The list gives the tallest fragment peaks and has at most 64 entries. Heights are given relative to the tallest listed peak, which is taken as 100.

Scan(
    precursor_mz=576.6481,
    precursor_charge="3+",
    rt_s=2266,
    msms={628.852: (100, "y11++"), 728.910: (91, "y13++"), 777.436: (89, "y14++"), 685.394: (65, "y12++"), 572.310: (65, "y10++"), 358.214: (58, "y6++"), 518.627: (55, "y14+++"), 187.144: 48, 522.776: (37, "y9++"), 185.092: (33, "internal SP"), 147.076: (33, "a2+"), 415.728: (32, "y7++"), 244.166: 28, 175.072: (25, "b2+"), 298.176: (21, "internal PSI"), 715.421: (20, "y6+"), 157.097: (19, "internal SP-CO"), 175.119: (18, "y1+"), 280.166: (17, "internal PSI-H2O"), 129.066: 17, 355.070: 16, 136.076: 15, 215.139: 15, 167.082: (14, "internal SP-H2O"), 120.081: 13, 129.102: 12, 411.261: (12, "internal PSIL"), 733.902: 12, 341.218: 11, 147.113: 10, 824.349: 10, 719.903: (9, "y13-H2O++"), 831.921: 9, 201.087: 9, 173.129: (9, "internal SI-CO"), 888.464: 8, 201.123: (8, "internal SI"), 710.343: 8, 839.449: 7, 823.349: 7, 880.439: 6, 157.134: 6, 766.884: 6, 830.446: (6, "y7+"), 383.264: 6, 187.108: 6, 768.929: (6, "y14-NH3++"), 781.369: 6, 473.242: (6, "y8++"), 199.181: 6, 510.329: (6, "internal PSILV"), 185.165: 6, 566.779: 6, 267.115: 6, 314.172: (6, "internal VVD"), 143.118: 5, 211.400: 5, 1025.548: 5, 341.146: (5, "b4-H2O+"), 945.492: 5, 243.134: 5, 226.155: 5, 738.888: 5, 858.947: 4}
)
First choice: SSPSILVVDDSPSLRR
Certainty: 0.99
PTMs: none; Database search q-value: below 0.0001; Source protein: Response regulator (cheY3, Q0K4P3); Location: 2-17; Measured neutral mass: 1726.922 Da; Residues whose order the peaks leave open: S11-R15

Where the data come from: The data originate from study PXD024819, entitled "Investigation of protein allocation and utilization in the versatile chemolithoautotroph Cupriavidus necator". The sample derives from Cupriavidus necator H16. Recorded for this sample: strain: H16 (DSM 428); genome: GCA_000009285.2; material: whole cells; setting: chemostat steady state; medium: minimal medium, ammonium limitation (fructose carbon source); dilution rate: 0.20 per hour. The sample was digested using trypsin. Acquisition details: instrument Q Exactive HF, fragmentation HCD.